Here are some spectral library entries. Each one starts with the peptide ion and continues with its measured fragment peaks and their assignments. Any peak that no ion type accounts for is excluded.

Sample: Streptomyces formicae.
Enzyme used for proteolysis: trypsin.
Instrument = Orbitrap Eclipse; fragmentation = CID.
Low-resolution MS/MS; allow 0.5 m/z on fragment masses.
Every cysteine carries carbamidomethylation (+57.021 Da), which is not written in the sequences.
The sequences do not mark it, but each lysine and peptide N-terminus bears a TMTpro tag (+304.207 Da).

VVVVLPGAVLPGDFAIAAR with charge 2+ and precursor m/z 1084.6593
[
peak_mz 376.31 | y 30 | assignment a1
peak_mz 404.27 | y 97 | assignment b1
peak_mz 503.34 | y 110 | assignment b2
peak_mz 574.44 | y 18 | assignment a3
peak_mz 602.43 | y 187 | assignment b3
peak_mz 603.43 | y 10 | assignment b3 iso1
peak_mz 648.46 | y 84 | assignment y6
peak_mz 673.56 | y 19 | assignment a4
peak_mz 701.54 | y 315 | assignment b4
peak_mz 702.46 | y 28 | assignment b4 iso1
peak_mz 786.66 | y 23 | assignment a5
peak_mz 814.61 | y 483 | assignment b5
peak_mz 917.50 | y 134 | assignment y9
peak_mz 918.45 | y 17 | assignment y9 iso1
peak_mz 1030.58 | y 62 | assignment y10
peak_mz 1039.73 | y 36 | assignment b8
peak_mz 1129.63 | y 47 | assignment y11
peak_mz 1138.78 | y 48 | assignment b9
peak_mz 1200.69 | y 34 | assignment y12
peak_mz 1251.88 | y 91 | assignment b10
peak_mz 1257.72 | y 41 | assignment y13
peak_mz 1354.78 | y 999 | assignment y14
peak_mz 1355.79 | y 165 | assignment y14 iso1
peak_mz 1449.84 | y 12 | assignment y15-18
peak_mz 1467.83 | y 287 | assignment y15
peak_mz 1468.83 | y 56 | assignment y15 iso1
peak_mz 1520.95 | y 43 | assignment b13
peak_mz 1566.93 | y 180 | assignment y16
peak_mz 1567.92 | y 34 | assignment y16 iso1
peak_mz 1666.02 | y 131 | assignment y17
peak_mz 1666.98 | y 25 | assignment y17 iso1
peak_mz 1765.02 | y 161 | assignment y18
peak_mz 1766.02 | y 47 | assignment y18 iso1
]
ID confidence: confident, 99%

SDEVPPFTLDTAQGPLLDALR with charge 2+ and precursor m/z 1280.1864
[
peak_mz 507.25 | y 289 | assignment b2
peak_mz 508.30 | y 65 | assignment b2 iso1
peak_mz 608.31 | y 73 | assignment a3
peak_mz 636.32 | y 549 | assignment b3
peak_mz 637.33 | y 224 | assignment b3 iso1
peak_mz 707.39 | y 189 | assignment a4
peak_mz 735.38 | y 999 | assignment b4
peak_mz 736.35 | y 397 | assignment b4 iso1
peak_mz 854.48 | y 127 | assignment y8
peak_mz 855.49 | y 84 | assignment y8 iso1
peak_mz 912.96 | y 56 | assignment y17(2+)
peak_mz 982.54 | y 42 | assignment y9
peak_mz 1076.54 | y 59 | assignment b7
peak_mz 1077.55 | y 34 | assignment b7 iso1
peak_mz 1154.63 | y 388 | assignment y11
peak_mz 1262.69 | y 83 | assignment a9
peak_mz 1382.70 | y 72 | assignment y13
peak_mz 1405.70 | y 188 | assignment b10
peak_mz 1483.80 | y 75 | assignment y14
peak_mz 1705.80 | y 47 | assignment b13
peak_mz 1727.87 | y 58 | assignment y16
peak_mz 1807.93 | y 188 | assignment y17-17
peak_mz 1808.98 | y 101 | assignment y17-17 iso1
peak_mz 1824.94 | y 753 | assignment y17
]
ID confidence: confident, 99%

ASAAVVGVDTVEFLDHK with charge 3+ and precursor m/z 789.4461
[
peak_mz 294.69 | y 130 | assignment y2(2+)
peak_mz 376.20 | y 93 | assignment b1
peak_mz 408.70 | y 75 | assignment y4(2+)
peak_mz 451.27 | y 510 | assignment y1
peak_mz 452.31 | y 116 | assignment y1 iso1
peak_mz 480.25 | y 199 | assignment b8(2+)
peak_mz 482.23 | y 233 | assignment y5(2+)
peak_mz 534.32 | y 106 | assignment b3
peak_mz 579.30 | y 177 | assignment b10-18(2+)
peak_mz 587.98 | y 77 | assignment y13(3+)
peak_mz 588.43 | y 844 | assignment y2 or b10(2+)
peak_mz 605.38 | y 330 | assignment b4
peak_mz 628.79 | y 344 | assignment b11-18(2+)
peak_mz 647.31 | y 230 | assignment y8(2+)
peak_mz 685.34 | y 75 | assignment y3-18
peak_mz 702.38 | y 88 | assignment b12(2+)
peak_mz 703.39 | y 685 | assignment y3
peak_mz 704.43 | y 999 | assignment b5 or y9(2+)
peak_mz 754.22 | y 164 | assignment y10(2+)
peak_mz 803.48 | y 415 | assignment b6
peak_mz 804.50 | y 219 | assignment b6 iso1
peak_mz 816.49 | y 263 | assignment y4
peak_mz 817.45 | y 159 | assignment y4 iso1
peak_mz 860.44 | y 214 | assignment b7
peak_mz 953.00 | y 94 | assignment y15(2+)
peak_mz 958.97 | y 258 | assignment b16(2+)
peak_mz 959.51 | y 331 | assignment b8
peak_mz 960.51 | y 234 | assignment b8 iso1
peak_mz 963.48 | y 268 | assignment y5
peak_mz 996.50 | y 130 | assignment y16(2+)
peak_mz 1074.56 | y 367 | assignment b9
peak_mz 1092.60 | y 323 | assignment y6
peak_mz 1093.59 | y 224 | assignment y6 iso1
peak_mz 1403.67 | y 95 | assignment b12
peak_mz 1407.74 | y 104 | assignment y9
peak_mz 1408.70 | y 76 | assignment y9 iso1
peak_mz 1563.82 | y 77 | assignment y11
]
ID confidence: confident, 99%